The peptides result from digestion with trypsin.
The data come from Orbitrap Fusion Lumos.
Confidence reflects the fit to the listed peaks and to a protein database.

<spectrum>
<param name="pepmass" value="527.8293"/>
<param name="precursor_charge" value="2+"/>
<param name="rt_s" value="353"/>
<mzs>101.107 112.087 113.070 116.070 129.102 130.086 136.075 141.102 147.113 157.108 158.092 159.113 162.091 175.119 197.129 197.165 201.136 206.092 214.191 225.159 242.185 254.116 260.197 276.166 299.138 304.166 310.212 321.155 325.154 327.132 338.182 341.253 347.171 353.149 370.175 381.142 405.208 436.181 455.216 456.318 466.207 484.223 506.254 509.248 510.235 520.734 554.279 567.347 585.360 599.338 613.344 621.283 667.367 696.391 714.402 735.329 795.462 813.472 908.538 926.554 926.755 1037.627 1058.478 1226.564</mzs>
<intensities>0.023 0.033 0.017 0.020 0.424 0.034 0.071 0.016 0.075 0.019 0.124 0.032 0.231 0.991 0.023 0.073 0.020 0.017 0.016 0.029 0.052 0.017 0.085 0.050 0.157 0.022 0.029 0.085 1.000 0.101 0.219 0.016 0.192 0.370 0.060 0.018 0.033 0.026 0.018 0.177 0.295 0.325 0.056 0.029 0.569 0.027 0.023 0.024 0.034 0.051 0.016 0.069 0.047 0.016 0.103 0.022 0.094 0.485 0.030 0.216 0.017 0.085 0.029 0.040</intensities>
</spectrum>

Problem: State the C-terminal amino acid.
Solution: K, that is, lysine.

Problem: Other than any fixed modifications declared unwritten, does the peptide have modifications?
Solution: No, nothing to report.

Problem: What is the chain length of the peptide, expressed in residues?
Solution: Its length is 9 residues.

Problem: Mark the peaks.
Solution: 147.113 y1 +K | 260.197 y2 +L | 456.318 y4 +PV | 585.360 y5 +E | 714.402 y6 +E | 813.472 y7 +V | 926.554 y8 +I | 242.185 b2 +KI | 341.253 b3 +V | 599.338 b5 +EE | 696.391 b6 +P | 795.462 b7 +V | 908.538 b8 +L | 129.102 y1-H2O | 130.086 y1-NH3 | 567.347 y5-H2O | 225.159 b2-NH3 | 101.107 a1 | 214.191 a2 | 310.212 PVL internal | 455.216 VEEP internal

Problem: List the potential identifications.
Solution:
1. KIVEEPVLK | confident